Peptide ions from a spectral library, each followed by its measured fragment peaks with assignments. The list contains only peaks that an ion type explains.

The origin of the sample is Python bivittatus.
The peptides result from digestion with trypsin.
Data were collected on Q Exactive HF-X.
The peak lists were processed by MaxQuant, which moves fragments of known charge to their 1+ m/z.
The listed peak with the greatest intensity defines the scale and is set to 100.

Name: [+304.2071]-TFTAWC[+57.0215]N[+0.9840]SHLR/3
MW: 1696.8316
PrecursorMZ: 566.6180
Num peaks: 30
110.072 12 H immonium
120.081 18 F immonium
159.092 100 W immonium
175.119 20 y1
213.135 3 y3^2
225.098 7 SH internal
288.203 9 y2
305.214 6 intact tag
338.182 3 SHL internal
406.262 29 b1
425.262 6 y3
495.267 6 y4-NH3
512.294 65 y4
525.336 5 a2
535.320 4 b2-H2O
553.331 24 b2
609.311 3 y5-H2O
610.294 6 y5-NH3
626.383 6 a3
627.321 36 y5
636.368 32 b3-H2O
654.378 39 b3
697.420 9 a4
707.405 12 b4-H2O
725.415 35 b4
770.324 5 y6-NH3
787.352 44 y6
956.403 7 y7-NH3
973.432 11 y7
1044.468 4 y8
Conf.: 0.99

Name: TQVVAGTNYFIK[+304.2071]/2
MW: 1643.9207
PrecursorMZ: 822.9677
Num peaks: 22
171.149 3 VV-CO internal
199.144 5 VV internal
202.118 3 a2
212.103 5 b2-H2O
228.134 4 QV internal
230.114 100 b2
305.214 9 intact tag
311.171 6 b3-H2O
312.154 3 b3-NH3
329.182 56 b3
400.255 3 a4
410.240 3 b4-H2O
428.250 7 b4
451.320 64 y1
564.404 38 y2
711.473 34 y3
874.537 15 y4
988.578 9 y5
1089.628 4 y6
1146.648 17 y7
1217.685 14 y8
1316.754 6 y9
Conf.: 0.99

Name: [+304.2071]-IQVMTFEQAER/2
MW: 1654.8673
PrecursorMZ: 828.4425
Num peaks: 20
120.081 11 F immonium
158.092 4 y1-NH3
175.119 27 y1
304.161 3 y2
305.214 22 intact tag
375.198 3 y3
390.304 14 a1
418.299 25 b1
503.257 12 y4
546.358 12 b2
645.425 10 b3
776.467 8 b4
877.515 5 b5
880.416 6 y7
1011.457 11 y8
1110.525 10 y9
1153.629 5 b7
1221.558 5 y10-NH3
1238.583 24 y10
1655.874 100 parent
Conf.: 0.99

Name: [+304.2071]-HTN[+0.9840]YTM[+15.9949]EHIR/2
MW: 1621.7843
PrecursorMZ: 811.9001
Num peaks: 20
110.072 7 H immonium
175.119 23 y1
288.203 4 y2
305.215 8 intact tag
414.279 15 a1
425.262 21 y3
442.273 25 b1
543.320 9 b2
554.306 4 y4
630.352 6 a3
658.348 47 b3
802.896 7 parent-H2O^2
821.411 5 b4
901.452 100 y7-CH4SO
965.452 33 y7
1016.479 20 y8-CH4SO
1080.475 6 y8
1117.527 23 y9-CH4SO
1134.534 7 b7-CH4SO
1622.789 77 parent
Conf.: 0.99